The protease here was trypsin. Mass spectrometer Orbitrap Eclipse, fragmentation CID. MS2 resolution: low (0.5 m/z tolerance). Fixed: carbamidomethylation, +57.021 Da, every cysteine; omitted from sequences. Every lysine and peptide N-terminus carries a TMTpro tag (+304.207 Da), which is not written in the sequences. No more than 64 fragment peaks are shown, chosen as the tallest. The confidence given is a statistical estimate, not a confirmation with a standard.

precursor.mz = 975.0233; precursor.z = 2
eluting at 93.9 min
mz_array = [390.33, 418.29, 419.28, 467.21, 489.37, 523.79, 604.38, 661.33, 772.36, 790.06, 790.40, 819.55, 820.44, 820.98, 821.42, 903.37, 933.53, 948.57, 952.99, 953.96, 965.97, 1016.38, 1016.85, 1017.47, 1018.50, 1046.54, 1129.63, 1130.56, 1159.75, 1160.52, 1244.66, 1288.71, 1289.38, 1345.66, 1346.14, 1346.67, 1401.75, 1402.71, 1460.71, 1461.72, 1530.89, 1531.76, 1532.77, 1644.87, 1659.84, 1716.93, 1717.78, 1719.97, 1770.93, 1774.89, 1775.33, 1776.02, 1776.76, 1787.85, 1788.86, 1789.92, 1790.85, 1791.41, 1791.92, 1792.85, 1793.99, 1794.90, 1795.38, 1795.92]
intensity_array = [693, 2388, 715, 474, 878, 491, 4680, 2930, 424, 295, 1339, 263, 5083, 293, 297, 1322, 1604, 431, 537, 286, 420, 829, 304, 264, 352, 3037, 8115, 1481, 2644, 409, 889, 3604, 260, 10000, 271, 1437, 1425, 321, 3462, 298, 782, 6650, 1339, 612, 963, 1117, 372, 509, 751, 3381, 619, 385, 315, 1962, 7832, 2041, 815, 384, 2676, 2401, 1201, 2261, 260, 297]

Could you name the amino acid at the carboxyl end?
Residue: arginine (R).

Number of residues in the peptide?
14 amino acid residues.

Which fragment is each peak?
661.33	y5
790.40	y6
903.37	y7
1016.38	y8
1129.63	y9
1244.66	y10
1345.66	y11
1460.71	y12
1531.76	y13
418.29	b1
489.37	b2
604.38	b3
820.44	b5
933.53	b6
1046.54	b7
1159.75	b8
1288.71	b9
1401.75	b10
1530.89	b11
1659.84	b12
1774.89	b13
772.36	y6-H2O
390.33	a1
965.97	precursor-H2O++
1130.56	y9 13C
1402.71	b10 13C
1461.72	y12 13C
1532.77	y13 13C

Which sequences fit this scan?
  LADTDLLIEIEEDR (prob. 99%)

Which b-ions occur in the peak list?
b1, b2, b3, b5, b6, b7, b8, b9, b10, b11, b12 and b13.

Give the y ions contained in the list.
y5, y6, y7, y8, y9, y10, y11, y12 and y13.

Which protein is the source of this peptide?
Urease subunit alpha (ureC, A0A291Q0W6), residues 23 to 36.